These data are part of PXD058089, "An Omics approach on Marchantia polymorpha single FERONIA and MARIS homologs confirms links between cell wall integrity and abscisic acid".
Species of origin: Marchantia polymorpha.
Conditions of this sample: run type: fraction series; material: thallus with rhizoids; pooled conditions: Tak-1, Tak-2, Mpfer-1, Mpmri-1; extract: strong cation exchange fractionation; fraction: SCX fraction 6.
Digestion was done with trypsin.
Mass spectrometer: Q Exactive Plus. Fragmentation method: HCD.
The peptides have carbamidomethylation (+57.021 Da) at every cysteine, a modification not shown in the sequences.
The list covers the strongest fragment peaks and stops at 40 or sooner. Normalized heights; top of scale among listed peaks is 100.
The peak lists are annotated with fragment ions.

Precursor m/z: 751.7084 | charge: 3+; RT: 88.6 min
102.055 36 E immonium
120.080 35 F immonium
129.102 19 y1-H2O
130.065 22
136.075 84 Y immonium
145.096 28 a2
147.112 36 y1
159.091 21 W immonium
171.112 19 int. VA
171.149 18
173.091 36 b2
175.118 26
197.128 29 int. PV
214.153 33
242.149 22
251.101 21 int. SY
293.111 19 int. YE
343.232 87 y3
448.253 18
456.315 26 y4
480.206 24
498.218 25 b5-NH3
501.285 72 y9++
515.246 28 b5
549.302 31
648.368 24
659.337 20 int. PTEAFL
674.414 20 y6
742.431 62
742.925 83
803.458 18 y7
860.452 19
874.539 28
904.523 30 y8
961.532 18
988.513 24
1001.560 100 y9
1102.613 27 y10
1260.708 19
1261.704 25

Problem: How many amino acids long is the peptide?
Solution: Its length is 20 residues.

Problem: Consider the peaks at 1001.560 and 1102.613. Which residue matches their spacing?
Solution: Observed 101.053, residue mass 101.048, matched to threonine (T).

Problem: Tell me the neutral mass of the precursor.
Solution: The m/z less the proton mass (1.00728), all multiplied by 3, is 2252.103 Da.

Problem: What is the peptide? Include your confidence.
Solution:
* TAENVAWSYETPTEAFLPVK (prob. 0.99)
Likely also present: QLESGLLLVTGPFK, 2+, precursor 751.44. Ions: b2 242.149, y4 448.253, y5 549.302, y6 648.368, y8 874.539, y12 1260.708